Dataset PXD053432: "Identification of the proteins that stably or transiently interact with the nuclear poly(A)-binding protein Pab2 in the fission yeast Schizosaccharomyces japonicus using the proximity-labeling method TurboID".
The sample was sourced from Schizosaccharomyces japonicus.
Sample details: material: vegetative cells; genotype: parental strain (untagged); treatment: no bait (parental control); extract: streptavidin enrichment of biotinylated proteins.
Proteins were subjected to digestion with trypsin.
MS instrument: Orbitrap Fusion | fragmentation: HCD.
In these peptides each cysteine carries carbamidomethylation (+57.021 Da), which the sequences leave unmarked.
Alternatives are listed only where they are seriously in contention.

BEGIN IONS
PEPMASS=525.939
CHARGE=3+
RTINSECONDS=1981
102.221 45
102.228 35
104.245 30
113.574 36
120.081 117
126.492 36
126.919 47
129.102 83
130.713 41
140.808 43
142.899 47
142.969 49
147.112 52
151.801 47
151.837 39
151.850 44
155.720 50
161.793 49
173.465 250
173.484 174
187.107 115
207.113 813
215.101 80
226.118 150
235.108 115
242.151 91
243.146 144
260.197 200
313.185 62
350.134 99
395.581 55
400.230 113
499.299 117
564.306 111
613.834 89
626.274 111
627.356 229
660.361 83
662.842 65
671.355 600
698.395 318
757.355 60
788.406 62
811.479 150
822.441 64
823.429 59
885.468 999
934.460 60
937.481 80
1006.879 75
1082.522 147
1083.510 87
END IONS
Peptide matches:
- SFDVNKPGAGVEDLK	0.99
PTMs: none | Molecular formula: C69H110N18O24 | Share of listed intensity explained: 58% | Bond coverage: 7 of 14 | Source protein: Eukaryotic translation initiation factor 2 subunit gamma (tif213, B6JVQ1) | Residues: 243-257 | Neutral mass: 1574.795 Da | Residues whose order the peaks leave open: S1-F2, N5-K6, P7-A9, G10-D13
Peak identities:
  120.081 immonium F
  129.102 y1-H2O
  147.112 y1
  187.107 internal DV-CO
  207.113 a2
  215.101 internal DV
  226.118 internal PGA
  235.108 b2
  243.146 internal NK
  260.197 y2
  350.134 b3
  564.306 y11^2
  613.834 y12^2
  660.361 y6
  662.842 y13-NH3^2
  671.355 y13^2
  788.406 p^2
  885.468 y9